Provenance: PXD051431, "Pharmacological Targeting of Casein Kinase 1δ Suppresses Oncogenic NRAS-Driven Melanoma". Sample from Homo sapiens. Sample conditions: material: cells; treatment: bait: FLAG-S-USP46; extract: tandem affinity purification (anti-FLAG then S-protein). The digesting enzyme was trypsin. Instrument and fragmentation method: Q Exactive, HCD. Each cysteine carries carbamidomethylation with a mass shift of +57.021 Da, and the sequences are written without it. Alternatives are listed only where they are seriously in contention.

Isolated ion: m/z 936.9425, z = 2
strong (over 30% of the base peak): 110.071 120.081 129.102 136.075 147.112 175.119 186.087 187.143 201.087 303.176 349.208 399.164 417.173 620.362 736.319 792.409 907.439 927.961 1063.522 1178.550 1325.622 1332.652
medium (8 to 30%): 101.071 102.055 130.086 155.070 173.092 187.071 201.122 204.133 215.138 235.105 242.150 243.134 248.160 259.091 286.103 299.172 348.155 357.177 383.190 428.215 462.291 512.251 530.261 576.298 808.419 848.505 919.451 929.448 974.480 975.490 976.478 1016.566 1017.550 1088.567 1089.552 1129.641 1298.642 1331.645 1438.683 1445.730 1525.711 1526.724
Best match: EAFSLFDK[Formyl]DGDGTITTK, probability 0.90
PTMs: formylation on K8
Monoisotopic mass: 1871.8789 Da
Precursor mass error: -4.5 ppm
Share of listed intensity explained: 48%
Bond coverage: 12 of 16
Organism: Homo sapiens
Measured neutral mass: 1871.870 Da
Order taken from the database: E1-A2, S4-L5, G10-D11, G12-T13
Ion assignments: 102.055 (a1), 120.081 (imm(F)), 129.102 (y1-18), 130.086 (y1-17), 147.112 (y1), 173.092 (a2), 187.143 (internal-TI-28), 201.087 (b2), 201.122 (internal-SL), 215.138 (internal-TI), 235.105 (internal-FS), 248.160 (y2), 348.155 (b3), 349.208 (y3), 417.173 (b4-18), 462.291 (y4), 530.261 (b5-18), 620.362 (y6), 792.409 (y8), 907.439 (y9), 1063.522 (y10), 1178.550 (y11), 1325.622 (y12)